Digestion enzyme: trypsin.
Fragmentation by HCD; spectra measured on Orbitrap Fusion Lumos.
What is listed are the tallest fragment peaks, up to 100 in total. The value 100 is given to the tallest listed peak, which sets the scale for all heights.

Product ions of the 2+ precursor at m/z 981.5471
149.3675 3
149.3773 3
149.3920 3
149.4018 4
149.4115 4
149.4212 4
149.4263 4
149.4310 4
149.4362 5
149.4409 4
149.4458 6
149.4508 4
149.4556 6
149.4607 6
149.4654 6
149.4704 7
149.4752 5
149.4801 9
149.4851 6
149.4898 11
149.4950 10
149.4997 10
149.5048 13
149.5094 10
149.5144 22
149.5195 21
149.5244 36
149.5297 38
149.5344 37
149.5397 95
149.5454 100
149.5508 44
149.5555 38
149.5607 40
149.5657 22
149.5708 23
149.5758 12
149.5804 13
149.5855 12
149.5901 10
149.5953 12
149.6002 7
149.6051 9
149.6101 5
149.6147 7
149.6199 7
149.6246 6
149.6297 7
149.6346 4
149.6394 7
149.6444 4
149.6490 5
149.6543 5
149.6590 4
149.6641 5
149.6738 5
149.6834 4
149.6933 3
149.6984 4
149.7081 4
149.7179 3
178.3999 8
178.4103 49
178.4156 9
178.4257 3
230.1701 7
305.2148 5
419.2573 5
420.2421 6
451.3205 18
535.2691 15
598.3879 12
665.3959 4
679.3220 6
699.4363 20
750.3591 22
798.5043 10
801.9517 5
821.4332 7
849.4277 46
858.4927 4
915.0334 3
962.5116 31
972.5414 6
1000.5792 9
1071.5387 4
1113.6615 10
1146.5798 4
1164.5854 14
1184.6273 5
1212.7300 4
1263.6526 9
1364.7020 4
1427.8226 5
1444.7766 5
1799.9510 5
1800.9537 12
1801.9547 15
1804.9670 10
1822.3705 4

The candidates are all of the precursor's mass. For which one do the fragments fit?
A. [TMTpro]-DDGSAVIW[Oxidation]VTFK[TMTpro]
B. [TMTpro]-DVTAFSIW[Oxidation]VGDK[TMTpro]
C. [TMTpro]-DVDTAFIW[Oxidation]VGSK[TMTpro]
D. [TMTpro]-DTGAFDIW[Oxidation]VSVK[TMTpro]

Option A. For the b and y ions, the match counts are 17 for A, 2 for B, 2 for C and 2 for D.

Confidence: fairly high
Peak annotations: 305.2148 = cleaved tag | 420.2421 = b1 | 451.3205 = y1 | 535.2691 = b2 | 598.3879 = y2 | 679.3220 = b4 | 699.4363 = y3 | 750.3591 = b5 | 798.5043 = y4 | 821.4332 = a6 | 849.4277 = b6 | 962.5116 = b7 | 972.5414 = prec-H2O^2 | 1000.5792 = y5 | 1113.6615 = y6 | 1146.5798 = b8-H2O | 1164.5854 = b8 | 1212.7300 = y7 | 1263.6526 = b9 | 1364.7020 = b10 | 1427.8226 = y10